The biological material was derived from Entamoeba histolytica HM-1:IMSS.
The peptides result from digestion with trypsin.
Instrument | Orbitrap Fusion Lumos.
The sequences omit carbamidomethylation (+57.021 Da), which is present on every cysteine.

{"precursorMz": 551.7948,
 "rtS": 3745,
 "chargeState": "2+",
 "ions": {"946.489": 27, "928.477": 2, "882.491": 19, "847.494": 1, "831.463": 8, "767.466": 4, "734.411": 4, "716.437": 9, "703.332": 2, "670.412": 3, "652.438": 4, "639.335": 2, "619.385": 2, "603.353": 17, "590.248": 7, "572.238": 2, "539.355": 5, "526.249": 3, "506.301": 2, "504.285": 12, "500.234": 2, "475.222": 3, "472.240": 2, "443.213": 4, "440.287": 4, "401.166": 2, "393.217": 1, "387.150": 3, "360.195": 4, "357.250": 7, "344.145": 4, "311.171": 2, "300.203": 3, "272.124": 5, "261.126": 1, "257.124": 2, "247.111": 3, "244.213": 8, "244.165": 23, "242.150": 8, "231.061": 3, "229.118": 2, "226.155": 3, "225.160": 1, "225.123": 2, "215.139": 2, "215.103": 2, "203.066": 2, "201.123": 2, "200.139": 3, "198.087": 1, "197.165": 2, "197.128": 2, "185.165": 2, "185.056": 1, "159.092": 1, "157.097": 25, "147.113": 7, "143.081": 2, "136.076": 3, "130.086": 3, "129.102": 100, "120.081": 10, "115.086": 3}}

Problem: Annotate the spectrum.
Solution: 147.113 [y1 +K]; 244.165 [y2 +P]; 357.250 [y3 +L]; 504.285 [y4 +M[Oxidation]]; 603.353 [y5 +V]; 716.437 [y6 +L]; 831.463 [y7 +D]; 946.489 [y8 +D]; 157.097 [b2 +GV]; 272.124 [b3 +D]; 387.150 [b4 +D]; 500.234 [b5 +L]; 130.086 [y1-NH3]; 226.155 [y2-H2O]; 440.287 [y4-CH4SO]; 539.355 [y5-CH4SO]; 652.438 [y6-CH4SO]; 767.466 [y7-CH4SO]; 882.491 [y8-CH4SO]; 928.477 [y8-H2O]; 129.102 [a2]; 472.240 [a5]; 201.123 [internal DL-CO]; 203.066 [internal DD-CO]; 215.103 [internal VD]; 229.118 [internal DL]; 231.061 [internal DD]; 247.111 [internal VM[Oxidation]]; 261.126 [internal M[Oxidation]L]; 344.145 [internal DDL]; 360.195 [internal LVM[Oxidation]]; 443.213 [internal VDDL]; 475.222 [internal DLVM[Oxidation]]

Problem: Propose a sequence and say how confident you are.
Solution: GVDDLVM[Oxidation]LPK
Certainty: firm, 99%